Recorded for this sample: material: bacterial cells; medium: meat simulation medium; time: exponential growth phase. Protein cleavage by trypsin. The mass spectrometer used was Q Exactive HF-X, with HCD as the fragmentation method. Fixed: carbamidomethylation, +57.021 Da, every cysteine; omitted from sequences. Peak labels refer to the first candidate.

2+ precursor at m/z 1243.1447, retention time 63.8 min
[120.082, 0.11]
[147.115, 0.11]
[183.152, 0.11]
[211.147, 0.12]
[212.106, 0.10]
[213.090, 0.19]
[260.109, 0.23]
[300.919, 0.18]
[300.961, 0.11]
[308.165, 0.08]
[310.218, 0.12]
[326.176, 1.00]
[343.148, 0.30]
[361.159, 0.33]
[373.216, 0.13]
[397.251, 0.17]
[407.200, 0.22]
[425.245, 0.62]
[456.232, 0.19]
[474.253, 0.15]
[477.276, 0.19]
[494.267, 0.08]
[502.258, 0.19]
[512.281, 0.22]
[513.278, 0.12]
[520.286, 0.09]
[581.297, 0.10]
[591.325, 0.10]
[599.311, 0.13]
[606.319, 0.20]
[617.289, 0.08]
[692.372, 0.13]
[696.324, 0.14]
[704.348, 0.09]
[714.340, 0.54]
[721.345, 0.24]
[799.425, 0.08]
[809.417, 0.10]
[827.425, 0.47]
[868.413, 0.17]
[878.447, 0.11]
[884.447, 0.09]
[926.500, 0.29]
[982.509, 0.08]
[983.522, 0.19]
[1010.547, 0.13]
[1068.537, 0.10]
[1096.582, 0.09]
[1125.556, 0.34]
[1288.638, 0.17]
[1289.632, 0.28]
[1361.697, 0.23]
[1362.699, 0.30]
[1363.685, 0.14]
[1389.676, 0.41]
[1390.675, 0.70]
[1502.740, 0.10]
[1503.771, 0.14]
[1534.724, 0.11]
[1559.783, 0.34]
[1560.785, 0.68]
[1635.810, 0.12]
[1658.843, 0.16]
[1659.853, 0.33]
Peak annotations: 147.115 y1, 477.276 y4, 606.319 y5, 721.345 y6, 868.413 y7, 1068.537 y9, 1125.556 y10, 1288.638 y11, 1389.676 y12, 1502.740 y13, 1559.783 y14, 1658.843 y15, 213.090 b2, 326.176 b3, 425.245 b4, 512.281 b5, 599.311 b6, 714.340 b7, 827.425 b8, 926.500 b9, 983.522 b10, 308.165 b3-18, 494.267 b5-18, 581.297 b6-18, 696.324 b7-18, 809.417 b8-18, 397.251 a4, 799.425 a8, 183.152 internal-PI-28, 211.147 internal-PI, 310.218 internal-PIV, 120.082 F immonium
Leading candidate: DPIVSSDIVGITYGSLFDETQTK
Certainty: 99%
Theoretical neutral mass: 2484.2272 Da
Error: +19.2 ppm
Explained intensity: 54%
Bond coverage: 18 of 22
Observed mass: 2484.275 Da
Stretches of unproven order: D1-P2, S15-L16, T20-T22